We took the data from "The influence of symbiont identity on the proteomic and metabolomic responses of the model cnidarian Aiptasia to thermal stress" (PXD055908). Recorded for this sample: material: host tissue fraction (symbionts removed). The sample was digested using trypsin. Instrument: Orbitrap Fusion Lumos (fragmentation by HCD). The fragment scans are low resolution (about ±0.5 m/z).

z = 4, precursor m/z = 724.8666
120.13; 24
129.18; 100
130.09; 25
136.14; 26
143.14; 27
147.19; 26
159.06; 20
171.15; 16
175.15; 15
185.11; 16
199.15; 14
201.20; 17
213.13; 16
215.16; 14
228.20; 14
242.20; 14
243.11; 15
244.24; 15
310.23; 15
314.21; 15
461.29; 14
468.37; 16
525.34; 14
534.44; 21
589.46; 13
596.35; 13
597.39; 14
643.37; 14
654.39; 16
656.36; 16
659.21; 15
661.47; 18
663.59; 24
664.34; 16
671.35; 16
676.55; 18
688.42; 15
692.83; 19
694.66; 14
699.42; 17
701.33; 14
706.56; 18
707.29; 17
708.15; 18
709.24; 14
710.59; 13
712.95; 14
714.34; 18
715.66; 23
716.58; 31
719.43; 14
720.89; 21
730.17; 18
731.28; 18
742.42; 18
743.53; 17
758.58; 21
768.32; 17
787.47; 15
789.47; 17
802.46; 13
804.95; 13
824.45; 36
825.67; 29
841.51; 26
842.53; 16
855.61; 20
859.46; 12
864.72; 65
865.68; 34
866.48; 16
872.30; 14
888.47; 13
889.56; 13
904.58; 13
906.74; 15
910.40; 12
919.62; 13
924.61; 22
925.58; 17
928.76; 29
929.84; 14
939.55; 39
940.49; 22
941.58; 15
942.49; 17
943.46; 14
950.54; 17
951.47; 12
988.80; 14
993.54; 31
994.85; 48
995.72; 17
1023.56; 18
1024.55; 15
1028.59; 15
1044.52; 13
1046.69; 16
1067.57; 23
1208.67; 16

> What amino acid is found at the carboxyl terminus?
The residue is lysine (K).

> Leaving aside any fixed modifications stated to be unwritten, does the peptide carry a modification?
Negative.

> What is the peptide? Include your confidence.
NNGHTFAVTVKPDTFSIKDGGLEGTYK (confidence 0.99)

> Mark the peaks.
y1 (147.19), y2 (310.23), y4 (468.37), y5 (597.39), y8 (824.45), y9 (939.55), y10 (1067.57), y13²⁺ (708.15), y14²⁺ (758.58), y16²⁺ (864.72), y17²⁺ (928.76), b6 (671.35), b7 (742.42), b8 (841.51), b9 (942.49), y1-H2O (129.18), b10-H2O (1023.56), a2 (201.20), a6 (643.37), immonium F (120.13), immonium Y (136.14), b8 iso1 (842.53), y9 iso1 (940.49)

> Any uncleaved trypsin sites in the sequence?
Yes, 1; the enzyme did not cut after K18.

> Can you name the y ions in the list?
y1, y2, y4, y5, y8, y9, y10, y13, y14, y16 and y17.